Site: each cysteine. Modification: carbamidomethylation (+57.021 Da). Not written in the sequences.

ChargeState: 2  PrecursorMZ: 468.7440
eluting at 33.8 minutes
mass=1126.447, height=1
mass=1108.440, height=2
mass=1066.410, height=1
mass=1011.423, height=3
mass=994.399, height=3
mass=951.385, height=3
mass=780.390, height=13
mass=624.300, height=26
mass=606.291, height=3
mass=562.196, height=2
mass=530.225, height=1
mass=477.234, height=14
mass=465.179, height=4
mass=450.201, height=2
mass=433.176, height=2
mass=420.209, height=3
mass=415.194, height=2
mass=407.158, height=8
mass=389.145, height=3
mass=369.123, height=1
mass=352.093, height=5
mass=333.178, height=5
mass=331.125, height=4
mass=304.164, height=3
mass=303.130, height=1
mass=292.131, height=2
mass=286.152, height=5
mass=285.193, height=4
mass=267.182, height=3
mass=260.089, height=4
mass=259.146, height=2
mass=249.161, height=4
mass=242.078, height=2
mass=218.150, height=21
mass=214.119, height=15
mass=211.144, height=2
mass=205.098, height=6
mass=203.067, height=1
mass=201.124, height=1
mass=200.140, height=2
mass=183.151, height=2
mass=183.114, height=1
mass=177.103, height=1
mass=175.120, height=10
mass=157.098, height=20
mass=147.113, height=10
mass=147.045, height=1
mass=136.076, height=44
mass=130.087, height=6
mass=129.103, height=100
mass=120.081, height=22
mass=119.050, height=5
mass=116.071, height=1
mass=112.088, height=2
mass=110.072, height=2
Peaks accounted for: y1 147.113, y2 218.150, y3 333.178, y4 420.209, y5 477.234, y6 624.300, y8 780.390, b2 157.098, b3 214.119, y1-NH3 130.087, y2-H2O 200.140, y2-NH3 201.124, y6-H2O 606.291, a2 129.103, int(FG-CO) 177.103, int(SD) 203.067, int(FG) 205.098, int(GSD-H2O) 242.078, int(GSD) 260.089, int(FGS) 292.131, int(GVF) 304.164, int(GSDA) 331.125, int(FGSD) 407.158, immonium F 120.081
Ranking: {"GVGVFGSDAK": "very high, 99%"}
Calculated monoisotopic mass: 935.4712 Da
Precursor error: +2.3 ppm
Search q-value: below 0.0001
Neutral mass: 935.473 Da

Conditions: Sample conditions: material: cell pellet. Proteolytic enzyme: trypsin. Spectrometer: Q Exactive.